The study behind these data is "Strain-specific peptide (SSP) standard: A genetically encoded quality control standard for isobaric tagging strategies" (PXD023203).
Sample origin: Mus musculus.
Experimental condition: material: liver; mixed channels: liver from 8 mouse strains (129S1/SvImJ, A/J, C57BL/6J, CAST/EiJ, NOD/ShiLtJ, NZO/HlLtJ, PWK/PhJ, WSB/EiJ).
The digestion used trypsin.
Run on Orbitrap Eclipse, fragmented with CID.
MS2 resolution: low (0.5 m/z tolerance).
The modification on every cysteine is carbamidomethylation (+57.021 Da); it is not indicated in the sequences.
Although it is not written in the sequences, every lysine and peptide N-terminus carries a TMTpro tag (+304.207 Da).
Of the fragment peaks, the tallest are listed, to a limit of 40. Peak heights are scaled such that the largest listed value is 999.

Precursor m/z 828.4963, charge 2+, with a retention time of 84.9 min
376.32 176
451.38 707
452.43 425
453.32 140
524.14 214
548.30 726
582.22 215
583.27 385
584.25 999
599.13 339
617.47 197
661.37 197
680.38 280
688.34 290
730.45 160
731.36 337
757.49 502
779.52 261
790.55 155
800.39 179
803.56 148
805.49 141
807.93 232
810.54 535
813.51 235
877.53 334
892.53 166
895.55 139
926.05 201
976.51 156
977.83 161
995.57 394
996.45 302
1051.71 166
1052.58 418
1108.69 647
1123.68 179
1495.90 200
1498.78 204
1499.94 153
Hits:
* VEFVSELPK [0.99]
Monoisotopic mass: 1654.9791 Da | Precursor error: -0.6 ppm | Share of listed intensity explained: 38% | Backbone bonds with an ion: 7 of 8 | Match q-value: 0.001 | Protein: Acyl-coenzyme A synthetase ACSM1, mitochondrial (Acsm1, Q91VA0) | Residues: 546-554 | Protein's organism: Mus musculus | Observed mass: 1654.978 Da
Identified fragments: a1 (376.32) | y1 (451.38) | y2 (548.30) | y3 (661.37) | b3 (680.38) | b4 (779.52) | y4 (790.55) | y5 (877.53) | y6 (976.51) | b6 (995.57) | b6 isotope (996.45) | b7 (1108.69) | y7 (1123.68)